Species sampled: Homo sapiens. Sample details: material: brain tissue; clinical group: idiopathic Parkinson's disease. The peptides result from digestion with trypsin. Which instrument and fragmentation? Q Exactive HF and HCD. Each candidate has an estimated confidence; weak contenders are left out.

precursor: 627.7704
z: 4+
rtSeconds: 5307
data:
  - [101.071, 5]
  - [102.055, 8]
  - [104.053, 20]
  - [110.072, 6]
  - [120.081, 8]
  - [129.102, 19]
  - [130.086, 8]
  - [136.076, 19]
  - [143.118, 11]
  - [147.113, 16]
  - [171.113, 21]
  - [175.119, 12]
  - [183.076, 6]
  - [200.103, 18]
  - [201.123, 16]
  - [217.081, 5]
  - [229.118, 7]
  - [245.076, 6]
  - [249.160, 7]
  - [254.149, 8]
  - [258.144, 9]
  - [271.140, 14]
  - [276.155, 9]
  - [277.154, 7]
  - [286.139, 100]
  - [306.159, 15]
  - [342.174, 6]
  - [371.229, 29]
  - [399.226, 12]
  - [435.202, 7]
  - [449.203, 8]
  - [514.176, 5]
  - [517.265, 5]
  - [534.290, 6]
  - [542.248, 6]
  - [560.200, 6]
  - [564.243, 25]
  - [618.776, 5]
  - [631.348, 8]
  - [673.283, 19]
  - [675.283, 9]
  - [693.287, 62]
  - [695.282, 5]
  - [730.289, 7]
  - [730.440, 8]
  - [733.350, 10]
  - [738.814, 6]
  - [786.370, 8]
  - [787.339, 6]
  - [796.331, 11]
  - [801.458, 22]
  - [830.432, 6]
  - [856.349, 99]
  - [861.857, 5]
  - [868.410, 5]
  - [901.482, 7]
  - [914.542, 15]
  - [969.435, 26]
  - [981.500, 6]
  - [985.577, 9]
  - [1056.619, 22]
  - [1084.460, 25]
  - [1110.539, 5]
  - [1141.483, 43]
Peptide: IPDSEMLMDEGTSDEKGHMEEK
How sure: probable, 90%
Other possibilities: none
Molecular formula: C101H162N26O42S3 | Theoretical neutral mass: 2507.0502 Da | Error: +0.9 ppm | Explained intensity: 22% | Cleavages seen: 7 of 21 | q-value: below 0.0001 | Protein match: Soluble lamin-associated protein of 75 kDa (FAM169A, Q9Y6X4) | Location: 492-513 | Species: Homo sapiens | Precursor neutral mass: 2507.052 Da | Stretches of unproven order: I1-E5, E10-E20
What each peak is: 102.055 -> immonium E | 104.053 -> immonium M | 110.072 -> immonium H | 129.102 -> y1-18 | 130.086 -> y1-17 | 147.113 -> y1 | 258.144 -> y2-18 | 276.155 -> y2 | 542.248 -> b5 | 673.283 -> b6 | 738.814 -> y13^2+ | 786.370 -> b7 | 787.339 -> y14-18^2+ | 796.331 -> y14^2+ | 861.857 -> y15^2+ | 969.435 -> y8-18 | 1084.460 -> y9-18
Likely also present: LGDLYEEEMR (2+, m/z 627.79): 171.113 -> b2 | 175.119 -> y1 | 286.139 -> b3 | 306.159 -> y2 | 399.226 -> b4 | 435.202 -> y3 | 564.243 -> y4 | 693.287 -> y5 | 856.349 -> y6 | 1141.483 -> y9